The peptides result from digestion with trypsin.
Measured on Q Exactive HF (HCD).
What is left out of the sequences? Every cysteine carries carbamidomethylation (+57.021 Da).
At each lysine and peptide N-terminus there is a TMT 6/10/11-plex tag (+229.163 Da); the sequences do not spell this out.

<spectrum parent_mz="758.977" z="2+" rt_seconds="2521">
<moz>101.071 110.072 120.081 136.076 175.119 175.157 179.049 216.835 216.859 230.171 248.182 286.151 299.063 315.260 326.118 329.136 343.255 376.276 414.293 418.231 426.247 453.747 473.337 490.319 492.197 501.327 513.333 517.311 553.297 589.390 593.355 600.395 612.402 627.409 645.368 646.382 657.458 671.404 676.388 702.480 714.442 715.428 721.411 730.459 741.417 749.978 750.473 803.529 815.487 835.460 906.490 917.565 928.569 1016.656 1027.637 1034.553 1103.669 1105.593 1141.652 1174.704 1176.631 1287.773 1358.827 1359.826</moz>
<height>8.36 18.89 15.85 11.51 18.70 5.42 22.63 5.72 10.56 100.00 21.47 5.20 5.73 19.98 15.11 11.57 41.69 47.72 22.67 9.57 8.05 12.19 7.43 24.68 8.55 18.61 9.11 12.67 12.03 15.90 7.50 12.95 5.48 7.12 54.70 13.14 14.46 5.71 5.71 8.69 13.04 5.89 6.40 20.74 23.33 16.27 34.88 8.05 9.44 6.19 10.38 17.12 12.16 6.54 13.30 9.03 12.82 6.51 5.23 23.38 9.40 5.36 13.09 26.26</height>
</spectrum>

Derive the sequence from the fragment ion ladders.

Precursor m/z = 758.977, charge = 2+, neutral mass = 1515.939 Da.

y series, read from the C-terminus, starting from water plus a proton (19.018):
y1 376.276: +357.258 = K(+229.16)
y2 490.319: +114.043 = N
y3 589.390: +99.071 = V
y4 702.480: +113.090 = L/I
y5 803.529: +101.049 = T
y6 917.565: +114.036 = N
y8 1103.669: +186.104 = a gap that may be S + V (this step gives no order)
y9 1174.704: +71.035 = A
Last y ion to MH+: 342.24 = L/I with the terminal +229.16

The b series is read from the N-terminus and starts from a proton (1.007):
b1 343.255: +342.248 = L/I with the terminal +229.16
b2 414.293: +71.038 = A
b3 501.327: +87.034 = S
b4 600.395: +99.068 = V
b5 714.442: +114.047 = N
b6 815.487: +101.045 = T
b7 928.569: +113.082 = L/I
b8 1027.637: +99.068 = V
The whole peptide (MH+ - H2O) lies 471.30 above the last b ion, matching a gap that may be K(+229.16) + N (this step gives no order)

Match = IASVNTLVNK, mass (calc.) = 1515.939 Da. Telling L from I takes more than these masses.

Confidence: 0.99
Identified fragments: cleaved tag at 230.171; y1 at 376.276; b1 at 343.255; prec-NH3 2+ at 750.473; y2 at 490.319; y9 at 1174.704; b2 at 414.293; a1 at 315.260; b3 at 501.327; y6 at 917.565; prec-H2O 2+ at 749.978; y3 at 589.390; b8 at 1027.637; b5 at 714.442; b4 at 600.395; y8 at 1103.669; b7 at 928.569; b6 at 815.487; y4 at 702.480; y5 at 803.529; a3 at 473.337